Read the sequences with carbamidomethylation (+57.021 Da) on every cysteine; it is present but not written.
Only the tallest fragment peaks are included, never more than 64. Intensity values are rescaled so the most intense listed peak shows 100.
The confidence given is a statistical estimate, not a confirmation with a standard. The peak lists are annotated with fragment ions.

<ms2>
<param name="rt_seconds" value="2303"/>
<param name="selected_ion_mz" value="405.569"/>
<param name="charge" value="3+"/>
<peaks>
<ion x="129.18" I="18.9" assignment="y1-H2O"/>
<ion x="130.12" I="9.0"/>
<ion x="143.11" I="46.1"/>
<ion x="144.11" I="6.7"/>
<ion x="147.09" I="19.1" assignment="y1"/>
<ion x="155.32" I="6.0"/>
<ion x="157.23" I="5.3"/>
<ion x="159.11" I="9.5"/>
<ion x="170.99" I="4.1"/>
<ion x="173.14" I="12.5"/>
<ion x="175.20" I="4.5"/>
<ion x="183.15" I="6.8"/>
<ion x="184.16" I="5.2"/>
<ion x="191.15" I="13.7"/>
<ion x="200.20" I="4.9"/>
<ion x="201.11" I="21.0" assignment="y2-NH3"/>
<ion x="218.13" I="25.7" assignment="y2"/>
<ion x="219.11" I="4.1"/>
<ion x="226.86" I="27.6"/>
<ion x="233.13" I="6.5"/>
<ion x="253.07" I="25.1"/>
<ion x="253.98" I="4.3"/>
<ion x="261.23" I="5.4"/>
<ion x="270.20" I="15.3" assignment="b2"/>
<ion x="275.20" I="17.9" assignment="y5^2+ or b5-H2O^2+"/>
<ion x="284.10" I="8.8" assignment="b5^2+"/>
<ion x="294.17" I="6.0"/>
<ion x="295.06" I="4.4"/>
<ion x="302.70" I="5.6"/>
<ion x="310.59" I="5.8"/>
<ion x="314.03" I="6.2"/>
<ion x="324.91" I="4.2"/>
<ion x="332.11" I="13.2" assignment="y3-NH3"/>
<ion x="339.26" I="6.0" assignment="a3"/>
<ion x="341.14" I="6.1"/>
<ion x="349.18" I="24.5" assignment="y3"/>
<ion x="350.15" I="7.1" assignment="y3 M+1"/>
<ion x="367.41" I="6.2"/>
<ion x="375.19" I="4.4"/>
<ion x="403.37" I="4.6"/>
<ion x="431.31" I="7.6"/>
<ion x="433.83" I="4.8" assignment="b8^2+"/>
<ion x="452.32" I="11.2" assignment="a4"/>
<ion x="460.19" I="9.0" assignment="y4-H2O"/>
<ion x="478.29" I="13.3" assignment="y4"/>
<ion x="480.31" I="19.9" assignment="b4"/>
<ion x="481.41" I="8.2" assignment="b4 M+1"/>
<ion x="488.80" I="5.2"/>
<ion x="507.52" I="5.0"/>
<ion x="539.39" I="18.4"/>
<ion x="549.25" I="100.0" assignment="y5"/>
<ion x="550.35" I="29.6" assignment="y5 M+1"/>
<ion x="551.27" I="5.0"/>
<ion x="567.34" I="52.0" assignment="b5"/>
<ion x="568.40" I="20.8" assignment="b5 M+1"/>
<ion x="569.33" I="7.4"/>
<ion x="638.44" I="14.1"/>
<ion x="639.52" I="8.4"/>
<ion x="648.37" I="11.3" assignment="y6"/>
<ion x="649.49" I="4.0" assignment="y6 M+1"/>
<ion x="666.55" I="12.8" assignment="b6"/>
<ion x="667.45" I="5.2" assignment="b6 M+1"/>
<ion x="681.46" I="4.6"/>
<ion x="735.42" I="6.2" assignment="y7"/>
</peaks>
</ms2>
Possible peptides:
1. IRPISVAEMAK	99%
PTMs: none
Chemical formula: C53H95N15O15S
Explained intensity: 59%
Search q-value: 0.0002
Protein's organism: Methylorubrum extorquens
Observed mass: 1213.685 Da
Order not fixed by the main ion series: I1-R2, P3-I4

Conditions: The sample analysed here came from Methylorubrum extorquens PA1. Conditions of this sample: strain: PA1; material: bacterial cells. The peptides come from proteins digested with trypsin. MS instrument: Orbitrap Fusion | fragmentation: HCD. Fragment tolerance: 0.5 m/z.